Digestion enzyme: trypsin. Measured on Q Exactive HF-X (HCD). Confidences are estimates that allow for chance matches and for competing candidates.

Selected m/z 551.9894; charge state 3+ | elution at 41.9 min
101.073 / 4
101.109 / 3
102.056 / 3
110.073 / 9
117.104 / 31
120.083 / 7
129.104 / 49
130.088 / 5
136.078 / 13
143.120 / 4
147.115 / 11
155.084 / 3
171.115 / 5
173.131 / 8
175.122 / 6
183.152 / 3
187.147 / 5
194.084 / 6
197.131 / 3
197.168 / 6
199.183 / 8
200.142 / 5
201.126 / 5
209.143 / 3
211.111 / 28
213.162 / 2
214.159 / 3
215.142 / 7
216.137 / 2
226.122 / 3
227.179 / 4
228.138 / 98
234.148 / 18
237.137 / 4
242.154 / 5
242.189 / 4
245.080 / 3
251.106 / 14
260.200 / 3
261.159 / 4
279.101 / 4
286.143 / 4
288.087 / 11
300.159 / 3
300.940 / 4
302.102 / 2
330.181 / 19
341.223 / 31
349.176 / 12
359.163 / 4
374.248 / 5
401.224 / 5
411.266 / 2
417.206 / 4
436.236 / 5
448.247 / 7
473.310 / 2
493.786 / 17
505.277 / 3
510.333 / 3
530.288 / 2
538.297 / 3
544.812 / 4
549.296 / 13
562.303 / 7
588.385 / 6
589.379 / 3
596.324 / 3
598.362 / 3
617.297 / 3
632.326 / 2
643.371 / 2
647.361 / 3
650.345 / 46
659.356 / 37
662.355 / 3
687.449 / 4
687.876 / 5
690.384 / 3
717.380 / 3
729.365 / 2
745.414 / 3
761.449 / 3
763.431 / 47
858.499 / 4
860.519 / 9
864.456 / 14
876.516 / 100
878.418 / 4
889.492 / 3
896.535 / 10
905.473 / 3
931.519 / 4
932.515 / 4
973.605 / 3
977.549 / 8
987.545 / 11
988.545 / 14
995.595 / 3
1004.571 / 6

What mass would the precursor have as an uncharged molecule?
Neutral mass = 3 × (m/z − 1.00728) = 1652.946 Da.

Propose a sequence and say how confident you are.
KALVGELQGVPGASATR, near certain

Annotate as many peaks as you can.
y1 = 175.122, y5 = 505.277, y6 = 562.303, y7 = 659.356, y7^2 = 330.181, y16^2 = 763.431, b2 = 200.142, b6 = 598.362, b9 = 896.535, b10 = 995.595, y14-H2O^2 = 662.355, a1 = 101.109, imm Q = 101.073, imm E = 102.056
Probably mixed in: VQLITTVDSK [z=2] - y1 = 147.115, b2 = 228.138, y2 = 234.148, b3 = 341.223, y3 = 349.176, y4 = 448.247, y5 = 549.296, y6 = 650.345, y8 = 876.516, y9 = 1004.571